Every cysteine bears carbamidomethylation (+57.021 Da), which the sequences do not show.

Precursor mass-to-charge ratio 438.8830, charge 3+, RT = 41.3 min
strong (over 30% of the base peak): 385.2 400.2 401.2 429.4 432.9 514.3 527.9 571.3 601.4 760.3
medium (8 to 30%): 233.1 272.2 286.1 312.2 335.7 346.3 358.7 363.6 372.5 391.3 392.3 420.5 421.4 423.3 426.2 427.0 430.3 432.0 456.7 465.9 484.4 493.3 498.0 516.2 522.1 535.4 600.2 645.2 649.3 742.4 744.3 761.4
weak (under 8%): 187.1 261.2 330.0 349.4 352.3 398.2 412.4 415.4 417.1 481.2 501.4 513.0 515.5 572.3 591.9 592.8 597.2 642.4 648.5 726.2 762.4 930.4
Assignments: y2 +PR at 272.2 | y3 +L at 385.2 | y4 +E at 514.3 | y5 +G at 571.3 | y5++ at 286.1 | y6++ +V at 335.7 | y7++ +E at 400.2 | y9++ +GE at 493.3 | b6 at 516.2 | b7 +E at 645.2 | b8 +V at 744.3 | b8++ at 372.5 | b10 +GE at 930.4 | b10++ at 465.9 | b11++ +L at 522.1 | y7-H2O++ at 391.3 | y9-H2O++ at 484.4 | y11-H2O++ at 591.9 | b4-H2O at 312.2 | b8-H2O at 726.2 | b8-H2O++ at 363.6 | precursor-H2O+++ at 432.9 | y5 13C at 572.3
Best hit: GGSQGEEVGELPR
Match probability: 0.90
Mods: none; Precursor mass error: +4.6 ppm; Share of listed intensity explained: 43%; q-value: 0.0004; Measured neutral mass: 1313.627 Da

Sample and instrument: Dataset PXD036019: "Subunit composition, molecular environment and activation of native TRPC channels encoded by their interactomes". The study covers Mus musculus and Rattus norvegicus. Experimental condition: material: brain plasma membrane-enriched fraction; extract: solubilised in ComplexioLyte CL-91. For digestion, trypsin was used. Dissociation method: CID. Fragment tolerance: 0.5 m/z.